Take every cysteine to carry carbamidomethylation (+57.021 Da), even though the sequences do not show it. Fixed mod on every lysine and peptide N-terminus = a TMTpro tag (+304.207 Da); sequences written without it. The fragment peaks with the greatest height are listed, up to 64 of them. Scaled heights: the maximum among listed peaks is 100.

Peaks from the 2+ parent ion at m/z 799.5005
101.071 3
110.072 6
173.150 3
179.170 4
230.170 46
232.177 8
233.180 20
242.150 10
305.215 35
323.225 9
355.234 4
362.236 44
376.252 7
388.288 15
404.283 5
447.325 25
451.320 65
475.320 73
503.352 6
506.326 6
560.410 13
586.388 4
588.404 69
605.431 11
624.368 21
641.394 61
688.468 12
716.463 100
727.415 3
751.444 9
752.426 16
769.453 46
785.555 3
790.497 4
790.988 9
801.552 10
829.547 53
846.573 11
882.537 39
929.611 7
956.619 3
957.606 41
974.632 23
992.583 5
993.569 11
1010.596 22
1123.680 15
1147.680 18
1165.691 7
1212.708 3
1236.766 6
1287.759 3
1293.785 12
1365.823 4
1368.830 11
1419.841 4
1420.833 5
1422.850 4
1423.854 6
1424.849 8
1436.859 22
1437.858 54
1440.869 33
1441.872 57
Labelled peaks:
451.32: y(1)
641.39: y(2)
769.45: y(3)
882.54: y(4)
1010.60: y(5)
1123.68: y(6)
1236.77: y(7)
362.24: b(1)
475.32: b(2)
588.40: b(3)
716.46: b(4)
829.55: b(5)
957.61: b(6)
1147.68: b(7)
624.37: y(2)-NH3
751.44: y(3)-H2O
752.43: y(3)-NH3
993.57: y(5)-NH3
447.33: a(2)
560.41: a(3)
688.47: a(4)
801.55: a(5)
929.61: a(6)
790.50: precursor-H2O 2+
790.99: precursor-NH3 2+
242.15: int. LQ
355.23: int. LLQ
101.07: imm. Q
305.22: intact tag
Top hit: GLLQLQW(kyn)K [highly likely]
PTMs: oxidation to kynurenine on W7; Calculated mass: 1596.9849 Da; Error: +1.0 ppm; Backbone bonds with an ion: 7 of 7; Neutral mass: 1596.986 Da; Order not fixed by the main ion series: none

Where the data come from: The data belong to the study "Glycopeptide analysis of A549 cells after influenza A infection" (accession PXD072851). Host proteins cross-linked to influenza A haemagglutinin were knocked down by siRNA in A549 cells, and the effect on the host proteome and on haemagglutinin glycosylation after infection was measured. Full proteome and glycopeptide-enriched samples were TMT-labelled, pooled and pre-fractionated before LC-MS/MS; these runs are full-proteome fractions of one TMT set. The sample: organism: Homo sapiens; influenza A virus; strain: A549; material: cells; fraction: F14. The proteins underwent trypsin digestion. Ion dissociation was performed by HCD.